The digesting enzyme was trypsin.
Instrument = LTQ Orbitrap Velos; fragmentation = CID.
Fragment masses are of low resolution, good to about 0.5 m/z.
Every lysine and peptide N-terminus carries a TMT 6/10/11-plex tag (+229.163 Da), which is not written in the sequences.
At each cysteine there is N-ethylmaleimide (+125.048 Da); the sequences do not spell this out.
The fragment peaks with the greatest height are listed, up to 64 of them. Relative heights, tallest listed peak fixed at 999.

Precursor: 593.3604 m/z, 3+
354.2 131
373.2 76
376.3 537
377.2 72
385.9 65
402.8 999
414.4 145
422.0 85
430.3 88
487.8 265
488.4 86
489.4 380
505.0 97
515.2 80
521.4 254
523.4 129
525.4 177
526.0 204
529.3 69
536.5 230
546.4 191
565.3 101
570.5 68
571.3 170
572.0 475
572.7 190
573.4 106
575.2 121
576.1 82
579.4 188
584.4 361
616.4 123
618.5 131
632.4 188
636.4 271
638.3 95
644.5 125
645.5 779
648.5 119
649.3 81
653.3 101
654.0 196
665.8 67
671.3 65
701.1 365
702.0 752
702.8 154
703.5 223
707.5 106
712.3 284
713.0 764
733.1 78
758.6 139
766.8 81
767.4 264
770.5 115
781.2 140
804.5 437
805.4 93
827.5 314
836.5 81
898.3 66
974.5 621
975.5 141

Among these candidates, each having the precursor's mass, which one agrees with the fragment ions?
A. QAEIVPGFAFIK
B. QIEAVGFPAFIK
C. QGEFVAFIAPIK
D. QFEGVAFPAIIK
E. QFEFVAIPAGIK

QIEAVGFPAFIK, listed as B.

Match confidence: 0.99
Marked peaks: 376.3 y1, 377.2 y1 iso1, 385.9 b5++, 402.8 y5++, 414.4 b6++, 487.8 b7++, 489.4 y2, 505.0 y7++, 536.5 b8++, 572.0 b9++, 636.4 y3, 645.5 b10++, 671.3 b4, 702.0 b11++, 707.5 y4, 770.5 b5, 804.5 y5, 805.4 y5 iso1, 827.5 b6, 974.5 b7, 975.5 b7 iso1